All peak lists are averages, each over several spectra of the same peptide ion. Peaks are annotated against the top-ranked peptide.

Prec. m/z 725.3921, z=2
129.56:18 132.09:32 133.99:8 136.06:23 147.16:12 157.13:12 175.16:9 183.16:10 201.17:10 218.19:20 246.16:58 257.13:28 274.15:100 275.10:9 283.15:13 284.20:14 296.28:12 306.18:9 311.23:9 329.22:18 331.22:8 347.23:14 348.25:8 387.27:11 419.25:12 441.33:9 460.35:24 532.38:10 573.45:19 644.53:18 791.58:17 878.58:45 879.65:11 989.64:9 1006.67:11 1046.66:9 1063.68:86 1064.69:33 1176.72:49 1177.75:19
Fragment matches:
147.16: y1 +K
218.19: y2 +A
347.23: y3 +E
460.35: y4 +L
573.45: y5 +L
644.53: y6 +A
791.58: y7 +F
878.58: y8 +S
1006.67: y9 +Q
1063.68: y10 +G
532.38: y10^2
1176.72: y11 +I
274.15: b2 +IC[Carbamidomethyl]
387.27: b3 +I
201.17: y2-17
329.22: y3-18
989.64: y9-17
1046.66: y10-17
257.13: b2-17
246.16: a2
879.65: y8 isotope
1064.69: y10 isotope
1177.75: y11 isotope
Best hit: IC[Carbamidomethyl]IGQSFALLEAK [99%]
Mods: carbamidomethylation on C2
Formula: C65H108N16O19S
Monoisotopic mass: 1448.7697 Da
Explained intensity: 75%
Bond coverage: 11 of 12
Order not shown by the fragments: I1-C2

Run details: Organism of origin: Zea mays. Fragmentation: HCD. Expect fragment mass errors of up to 0.5 m/z.